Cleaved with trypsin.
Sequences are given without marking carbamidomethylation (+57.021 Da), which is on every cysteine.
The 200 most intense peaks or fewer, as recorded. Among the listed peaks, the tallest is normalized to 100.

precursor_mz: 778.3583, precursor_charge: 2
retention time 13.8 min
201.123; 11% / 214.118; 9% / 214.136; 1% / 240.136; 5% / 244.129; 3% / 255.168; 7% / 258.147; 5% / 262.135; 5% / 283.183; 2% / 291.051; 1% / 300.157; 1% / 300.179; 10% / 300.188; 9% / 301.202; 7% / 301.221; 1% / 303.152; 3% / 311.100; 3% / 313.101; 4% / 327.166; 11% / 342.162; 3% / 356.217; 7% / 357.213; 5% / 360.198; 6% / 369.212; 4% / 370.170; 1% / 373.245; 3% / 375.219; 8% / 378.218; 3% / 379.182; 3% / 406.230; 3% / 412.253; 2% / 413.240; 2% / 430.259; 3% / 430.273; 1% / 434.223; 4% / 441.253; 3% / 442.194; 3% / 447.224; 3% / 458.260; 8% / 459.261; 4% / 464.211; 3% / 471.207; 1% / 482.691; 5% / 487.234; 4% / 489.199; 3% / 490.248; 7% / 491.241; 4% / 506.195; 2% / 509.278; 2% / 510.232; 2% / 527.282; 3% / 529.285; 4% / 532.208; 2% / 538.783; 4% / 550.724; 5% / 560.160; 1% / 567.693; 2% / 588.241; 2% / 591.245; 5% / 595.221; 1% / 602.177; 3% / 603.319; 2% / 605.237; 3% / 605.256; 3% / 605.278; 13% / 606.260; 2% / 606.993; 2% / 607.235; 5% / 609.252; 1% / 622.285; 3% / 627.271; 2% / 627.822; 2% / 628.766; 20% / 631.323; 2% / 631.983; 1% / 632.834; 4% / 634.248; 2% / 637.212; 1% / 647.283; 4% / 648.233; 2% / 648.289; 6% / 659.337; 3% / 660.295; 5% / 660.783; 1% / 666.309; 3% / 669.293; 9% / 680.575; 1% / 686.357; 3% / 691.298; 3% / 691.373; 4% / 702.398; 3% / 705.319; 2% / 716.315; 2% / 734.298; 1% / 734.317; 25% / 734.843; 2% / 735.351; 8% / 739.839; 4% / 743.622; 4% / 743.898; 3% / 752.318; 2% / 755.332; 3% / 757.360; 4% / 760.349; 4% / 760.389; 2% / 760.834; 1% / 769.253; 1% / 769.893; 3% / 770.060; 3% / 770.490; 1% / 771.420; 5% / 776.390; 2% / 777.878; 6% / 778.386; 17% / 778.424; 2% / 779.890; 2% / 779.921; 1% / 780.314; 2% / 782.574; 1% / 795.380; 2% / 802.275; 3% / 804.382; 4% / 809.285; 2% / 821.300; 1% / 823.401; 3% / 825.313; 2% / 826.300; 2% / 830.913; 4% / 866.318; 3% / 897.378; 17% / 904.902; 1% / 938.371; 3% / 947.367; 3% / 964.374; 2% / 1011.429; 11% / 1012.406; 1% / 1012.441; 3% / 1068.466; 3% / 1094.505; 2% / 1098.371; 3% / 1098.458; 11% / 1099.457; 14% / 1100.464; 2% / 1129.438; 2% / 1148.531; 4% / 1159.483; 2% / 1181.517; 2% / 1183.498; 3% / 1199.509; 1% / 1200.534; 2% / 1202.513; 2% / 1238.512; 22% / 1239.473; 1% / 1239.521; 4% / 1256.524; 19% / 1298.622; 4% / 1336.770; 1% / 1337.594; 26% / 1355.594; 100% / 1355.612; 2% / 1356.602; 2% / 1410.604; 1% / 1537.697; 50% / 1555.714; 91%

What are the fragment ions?
262.14: y2 +DK
375.22: y3 +L
490.25: y4 +D
605.28: y5 +D
734.32: y6 +E
897.38: y7 +Y
1011.43: y8 +N
1098.46: y9 +S
1199.51: y10 +T
1256.52: y11 +G
628.77: y11 2+
1355.59: y12 +V
734.84: y13 2+ +L
201.12: b2 +SL
300.19: b3 +V
357.21: b4 +G
458.26: b5 +T
659.34: b7 +SN
244.13: y2-H2O
588.24: y5-NH3
716.32: y6-H2O
591.25: y10-H2O 2+
1238.51: y11-H2O
1337.59: y12-H2O
669.29: y12-H2O 2+
527.28: b6-H2O
804.38: b8-H2O
1555.71: parent
459.26: b5 M+1
1012.44: y8 M+1
1099.46: y9 M+1
1100.46: y9 M+2
1239.52: y11-H2O M+1
1356.60: y12 M+1

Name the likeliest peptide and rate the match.
SLVGTSNYEDDLDK - 0.99

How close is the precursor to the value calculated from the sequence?
The theoretical value, m/z 778.3597, yields a relative error of -1.9 ppm.